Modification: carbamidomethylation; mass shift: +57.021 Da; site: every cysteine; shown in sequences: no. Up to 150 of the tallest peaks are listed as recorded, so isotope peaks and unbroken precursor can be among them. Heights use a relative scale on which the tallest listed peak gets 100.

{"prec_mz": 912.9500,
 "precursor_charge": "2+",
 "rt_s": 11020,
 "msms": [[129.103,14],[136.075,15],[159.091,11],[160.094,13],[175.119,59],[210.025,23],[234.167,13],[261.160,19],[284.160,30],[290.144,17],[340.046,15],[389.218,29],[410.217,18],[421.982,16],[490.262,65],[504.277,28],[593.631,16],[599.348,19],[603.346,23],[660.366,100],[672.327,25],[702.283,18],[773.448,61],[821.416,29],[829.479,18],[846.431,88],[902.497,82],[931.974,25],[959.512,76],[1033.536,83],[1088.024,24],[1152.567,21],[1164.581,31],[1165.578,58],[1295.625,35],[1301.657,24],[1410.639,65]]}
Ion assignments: 175.119 -> y1, 504.277 -> y4, 603.346 -> y5, 660.366 -> y6, 773.448 -> y7, 902.497 -> y8, 1033.536 -> y9, 1164.581 -> y10, 1295.625 -> y11, 1410.639 -> y12, 284.160 -> b3-H2O
Assignment: LSTIDMMMEIGVESLR - high, 99%
Modifications: none; Chemical formula: C76H133N19O26S3; Calculated mass: 1823.8831 Da; Bond coverage: 10 of 15; Order not shown by the fragments: L1-I4, E13-L15

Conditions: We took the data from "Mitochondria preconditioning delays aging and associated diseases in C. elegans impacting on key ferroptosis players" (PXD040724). Organism(s): Caenorhabditis elegans. The study asks whether mild iron depletion, through frataxin silencing or the iron chelator bipyridine, protects C. elegans against hypoxia-, age- and proteotoxicity-induced neuromuscular decline, possibly by counteracting ferroptosis. Proteomics of worm lysates was used to examine the mechanism. Sample details: material: whole worms; extract: tryptic digest of worm lysate. The protease used was trypsin. Instrument: Q Exactive.